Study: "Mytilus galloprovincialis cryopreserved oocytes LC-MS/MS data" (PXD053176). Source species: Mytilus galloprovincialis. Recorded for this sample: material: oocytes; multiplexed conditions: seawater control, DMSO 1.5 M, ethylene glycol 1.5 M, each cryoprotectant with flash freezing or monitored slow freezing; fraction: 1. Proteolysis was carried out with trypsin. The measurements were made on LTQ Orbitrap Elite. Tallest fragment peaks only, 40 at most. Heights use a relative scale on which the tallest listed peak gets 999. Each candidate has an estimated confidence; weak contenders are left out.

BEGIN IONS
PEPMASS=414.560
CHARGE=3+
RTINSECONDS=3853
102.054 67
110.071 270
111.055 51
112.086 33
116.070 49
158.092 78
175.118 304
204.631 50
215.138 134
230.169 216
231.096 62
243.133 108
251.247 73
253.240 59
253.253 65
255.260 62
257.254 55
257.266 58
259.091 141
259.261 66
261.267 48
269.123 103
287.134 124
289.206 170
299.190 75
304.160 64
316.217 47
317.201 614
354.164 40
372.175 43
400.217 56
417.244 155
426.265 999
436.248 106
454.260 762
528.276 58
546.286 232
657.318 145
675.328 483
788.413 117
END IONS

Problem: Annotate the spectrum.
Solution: 175.118 is y1 +R; 304.160 is y2 +E; 417.244 is y3 +L; 546.286 is y4 +E; 675.328 is y5 +E; 788.413 is y6 +I; 317.201 is b1 +[TMT6plex]-S; 454.260 is b2 +H; 158.092 is y1-17; 287.134 is y2-17; 400.217 is y3-17; 528.276 is y4-18; 657.318 is y5-18; 436.248 is b2-18; 289.206 is a1; 426.265 is a2; 215.138 is internal IE-28; 231.096 is internal EE-28; 243.133 is internal IE; 259.091 is internal EE; 354.164 is internal IEE-18; 372.175 is internal IEE; 102.054 is imm E; 110.071 is imm H; 112.086 is imm R-17; 230.169 is cleaved tag

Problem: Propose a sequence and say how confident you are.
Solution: {"[TMT6plex]-SHIEELER": "very high"}

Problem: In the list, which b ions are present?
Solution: b1 and b2.